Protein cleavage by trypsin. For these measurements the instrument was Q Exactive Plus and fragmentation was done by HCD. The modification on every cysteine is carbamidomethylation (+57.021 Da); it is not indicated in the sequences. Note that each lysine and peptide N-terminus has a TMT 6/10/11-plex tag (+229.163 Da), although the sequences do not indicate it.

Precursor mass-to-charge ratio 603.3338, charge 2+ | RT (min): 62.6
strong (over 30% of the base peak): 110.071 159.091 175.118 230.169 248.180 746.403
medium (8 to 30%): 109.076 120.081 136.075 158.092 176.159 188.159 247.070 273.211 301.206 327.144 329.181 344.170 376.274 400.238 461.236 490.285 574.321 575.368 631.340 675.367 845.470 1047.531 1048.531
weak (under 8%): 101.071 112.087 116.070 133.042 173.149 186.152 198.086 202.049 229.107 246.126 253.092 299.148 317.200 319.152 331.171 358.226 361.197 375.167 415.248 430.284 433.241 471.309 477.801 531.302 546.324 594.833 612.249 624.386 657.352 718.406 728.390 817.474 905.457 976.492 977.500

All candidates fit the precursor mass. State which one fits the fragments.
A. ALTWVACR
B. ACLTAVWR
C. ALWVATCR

Option B: ACLTAVWR.

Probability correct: 99%
Peak assignments: y(1) at 175.12, y(2) at 361.20, y(4) at 531.30, y(7) at 905.46, b(1) at 301.21, b(2) at 461.24, b(3) at 574.32, b(4) at 675.37, b(5) at 746.40, b(6) at 845.47, y(1)-NH3 at 158.09, y(2)-NH3 at 344.17, b(4)-H2O at 657.35, b(5)-H2O at 728.39, a(1) at 273.21, a(2) at 433.24, a(3) at 546.32, a(5) at 718.41, a(6) at 817.47, CLT internal at 375.17, immonium R-NH3 at 112.09, immonium C(cam) at 133.04, immonium W at 159.09, intact tag at 230.17